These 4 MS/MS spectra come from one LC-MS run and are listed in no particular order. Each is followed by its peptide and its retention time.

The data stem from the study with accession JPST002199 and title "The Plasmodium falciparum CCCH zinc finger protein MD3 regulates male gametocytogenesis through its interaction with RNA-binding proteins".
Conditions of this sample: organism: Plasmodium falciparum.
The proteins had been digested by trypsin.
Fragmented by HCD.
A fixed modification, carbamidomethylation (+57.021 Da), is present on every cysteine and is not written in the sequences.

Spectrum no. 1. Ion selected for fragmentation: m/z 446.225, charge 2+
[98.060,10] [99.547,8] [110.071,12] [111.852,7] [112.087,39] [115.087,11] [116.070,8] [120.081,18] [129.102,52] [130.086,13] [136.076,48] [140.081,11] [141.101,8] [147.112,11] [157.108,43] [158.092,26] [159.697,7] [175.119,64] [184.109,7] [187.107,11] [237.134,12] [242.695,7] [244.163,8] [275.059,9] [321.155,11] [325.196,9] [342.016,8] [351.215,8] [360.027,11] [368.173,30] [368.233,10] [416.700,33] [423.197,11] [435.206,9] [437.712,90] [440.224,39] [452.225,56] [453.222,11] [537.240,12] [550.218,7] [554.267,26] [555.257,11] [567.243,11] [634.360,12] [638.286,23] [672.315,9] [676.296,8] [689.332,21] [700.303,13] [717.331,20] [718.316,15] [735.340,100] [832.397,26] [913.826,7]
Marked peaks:
112.087: imm. R-NH3
136.076: imm. Y
157.108: y1-H2O
158.092: y1-NH3
175.119: y1
237.134: b2-NH3
321.155: y2-NH3
325.196: b3
368.173: y6(2+)
423.197: b4-NH3
437.712: p-NH3(2+)
440.224: b4
452.225: y3
537.240: b5-NH3
550.218: y4-NH3
554.267: b5
567.243: y4
638.286: y5
689.332: a6
700.303: b6-NH3
717.331: b6
718.316: y6-NH3
735.340: y6
Sequence: RPADNYR (near certain)
Retention time: 16.0 min

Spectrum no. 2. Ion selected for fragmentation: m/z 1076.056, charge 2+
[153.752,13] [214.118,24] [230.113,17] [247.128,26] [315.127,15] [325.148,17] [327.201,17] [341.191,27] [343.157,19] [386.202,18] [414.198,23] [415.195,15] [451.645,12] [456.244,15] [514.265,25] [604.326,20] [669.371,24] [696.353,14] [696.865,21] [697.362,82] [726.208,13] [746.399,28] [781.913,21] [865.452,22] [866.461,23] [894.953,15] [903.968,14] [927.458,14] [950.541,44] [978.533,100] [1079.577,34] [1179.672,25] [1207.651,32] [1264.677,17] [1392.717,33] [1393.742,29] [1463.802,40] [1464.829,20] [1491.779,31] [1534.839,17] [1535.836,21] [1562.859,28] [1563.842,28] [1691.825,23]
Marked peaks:
214.118: internal GGV
230.113: internal TQ
247.128: y2
315.127: internal AEGG
327.201: internal GGVL
341.191: b3
415.195: internal TQGQ
604.326: b12(2+)
669.371: a7
696.865: b14(2+)
697.362: b7
746.399: b15(2+)
781.913: b16(2+)
865.452: b9
866.461: b9+i
894.953: b19-NH3(2+)
927.458: y10-NH3
950.541: a10
978.533: b10
1079.577: b11
1207.651: b12
1264.677: b13
1392.717: b14
1463.802: a15
1491.779: b15
1534.839: a16
1535.836: a16+i
1562.859: b16
Sequence: SPRPTSAPAITQGQVAEGGVLD (near certain)
Retention time: 29.6 min

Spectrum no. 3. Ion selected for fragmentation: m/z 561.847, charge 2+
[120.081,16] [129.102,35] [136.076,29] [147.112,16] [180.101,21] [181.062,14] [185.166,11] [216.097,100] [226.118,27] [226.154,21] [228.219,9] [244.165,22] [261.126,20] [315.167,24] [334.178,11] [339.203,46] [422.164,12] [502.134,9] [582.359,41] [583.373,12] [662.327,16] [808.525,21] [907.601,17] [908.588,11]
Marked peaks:
129.102: y1-H2O
147.112: y1
216.097: b2
226.118: internal PQ
226.154: y2-H2O
244.165: y2
315.167: b3
339.203: internal LPQ
582.359: y5
808.525: y7
907.601: y8
Sequence: SQVILPQIPK (near certain)
Retention time: 33.8 min

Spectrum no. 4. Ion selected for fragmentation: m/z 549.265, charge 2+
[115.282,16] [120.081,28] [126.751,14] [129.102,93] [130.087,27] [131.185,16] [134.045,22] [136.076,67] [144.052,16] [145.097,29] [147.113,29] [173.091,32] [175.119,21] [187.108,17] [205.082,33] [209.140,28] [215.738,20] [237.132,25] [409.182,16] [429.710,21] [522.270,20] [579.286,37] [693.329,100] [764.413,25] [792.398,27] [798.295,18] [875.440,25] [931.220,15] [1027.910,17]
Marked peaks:
134.045: y1
205.082: y2
209.140: a2
237.132: b2
409.182: b4
522.270: b5
579.286: b6
693.329: b7
792.398: b8
875.440: b9-H2O
Sequence: HVGDLGNVTAD (near certain)
Retention time: 22.4 min